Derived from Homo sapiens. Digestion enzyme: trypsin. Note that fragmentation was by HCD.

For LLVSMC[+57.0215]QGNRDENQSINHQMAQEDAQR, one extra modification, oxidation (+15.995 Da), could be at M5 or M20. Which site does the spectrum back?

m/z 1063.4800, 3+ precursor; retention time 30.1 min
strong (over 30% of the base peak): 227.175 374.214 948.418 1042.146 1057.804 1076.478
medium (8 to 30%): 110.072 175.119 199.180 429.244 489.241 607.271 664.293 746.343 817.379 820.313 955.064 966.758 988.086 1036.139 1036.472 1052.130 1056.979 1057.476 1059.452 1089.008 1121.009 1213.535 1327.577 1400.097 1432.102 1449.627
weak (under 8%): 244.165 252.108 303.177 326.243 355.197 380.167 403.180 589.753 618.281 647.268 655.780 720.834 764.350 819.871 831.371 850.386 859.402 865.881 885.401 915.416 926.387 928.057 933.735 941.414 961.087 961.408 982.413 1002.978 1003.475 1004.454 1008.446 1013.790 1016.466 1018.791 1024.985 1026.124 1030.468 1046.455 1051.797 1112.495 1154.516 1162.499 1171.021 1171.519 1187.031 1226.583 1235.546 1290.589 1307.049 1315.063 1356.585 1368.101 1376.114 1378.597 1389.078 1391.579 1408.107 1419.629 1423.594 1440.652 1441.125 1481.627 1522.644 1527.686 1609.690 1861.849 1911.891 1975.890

With the modification at M5, the peptide reads LLVSM[+15.9949]C[+57.0215]QGNRDENQSINHQMAQEDAQR. For y8+ at 948.418, y9+ at 1076.478 and y11+ at 1327.577, M5 gives a match and placement on M20 gives none.

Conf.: 99%
Assignments: 110.072: imm. H, 175.119: y1+, 199.180: a2+, 227.175: b2+, 252.108: NH internal, 303.177: y2+, 326.243: b3+, 374.214: y3+, 380.167: NHQ internal, 489.241: y4+, 607.271: y10++, 618.281: y5+, 655.780: y11-NH3++, 664.293: y11++, 720.834: y12++, 746.343: y6+, 764.350: y13++, 817.379: y7+, 819.871: y14-NH3++, 831.371: b14++, 865.881: b15-H2O++, 885.401: y15++, 941.414: y16-NH3++, 948.418: y8+, 955.064: y24+++, 988.086: y25+++, 1042.146: p-CH4SO+++, 1056.979: b18++, 1057.476: p-H2O+++, 1057.804: p-NH3+++, 1059.452: y9-NH3+, 1076.478: y9+, 1112.495: b19-NH3++, 1121.009: b19++, 1162.499: y20-NH3++, 1171.021: y20++, 1171.519: y20++ isotope, 1213.535: y10+, 1290.589: b11+, 1315.063: y22++, 1327.577: y11+, 1400.097: y24-CH4SO++, 1408.107: b24++, 1419.629: b12+, 1423.594: y24-NH3++, 1432.102: y24++, 1440.652: y12+, 1449.627: y25-CH4SO++, 1481.627: y25++, 1527.686: y13+, 1861.849: b16+, 1911.891: b17-CH4SO+, 1975.890: b17+